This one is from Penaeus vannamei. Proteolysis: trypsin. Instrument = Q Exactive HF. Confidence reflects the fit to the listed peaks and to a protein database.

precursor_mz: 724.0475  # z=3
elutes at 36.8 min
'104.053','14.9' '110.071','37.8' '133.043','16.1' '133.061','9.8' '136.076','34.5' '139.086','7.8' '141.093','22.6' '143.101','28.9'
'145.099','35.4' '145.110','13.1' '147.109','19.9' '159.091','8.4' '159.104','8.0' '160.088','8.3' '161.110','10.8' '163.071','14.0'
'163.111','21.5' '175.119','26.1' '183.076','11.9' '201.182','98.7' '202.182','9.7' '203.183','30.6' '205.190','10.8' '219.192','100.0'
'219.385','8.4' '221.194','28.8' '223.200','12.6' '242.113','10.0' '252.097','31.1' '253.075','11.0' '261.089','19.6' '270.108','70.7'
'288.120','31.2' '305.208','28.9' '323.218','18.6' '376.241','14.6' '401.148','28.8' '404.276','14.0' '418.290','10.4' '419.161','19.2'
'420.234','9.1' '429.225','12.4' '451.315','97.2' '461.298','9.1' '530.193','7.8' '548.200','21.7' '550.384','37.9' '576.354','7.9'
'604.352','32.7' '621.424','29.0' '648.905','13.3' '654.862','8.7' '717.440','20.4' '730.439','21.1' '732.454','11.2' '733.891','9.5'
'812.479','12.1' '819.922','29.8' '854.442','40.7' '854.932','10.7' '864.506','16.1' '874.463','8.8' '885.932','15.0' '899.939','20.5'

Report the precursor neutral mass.
The m/z less the proton mass (1.00728), all multiplied by 3, is 2169.121 Da.

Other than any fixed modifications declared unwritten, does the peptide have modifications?
Yes. Reportable: acetylation on the N-terminus, an iTRAQ 8-plex tag on K8 and an iTRAQ 8-plex tag on K13.

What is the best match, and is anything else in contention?
1. [Acetyl]-ASSMEYYK[iTRAQ8plex]DQAVK[iTRAQ8plex]: confident, 99%

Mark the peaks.
104.053 imm. M; 136.076 imm. Y; 183.076 b2-H2O; 270.108 b3-H2O; 288.120 b3; 401.148 b4-H2O; 419.161 b4; 451.315 y1; 530.193 b5-H2O; 548.200 b5; 550.384 y2; 621.424 y3; 648.905 y6++; 730.439 y7++; 732.454 y4-NH3; 864.506 y5; 874.463 int. YYK[iTRAQ8plex]D

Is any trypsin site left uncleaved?
After K8; 1 in total.

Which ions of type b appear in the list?
b3, b4 and b5.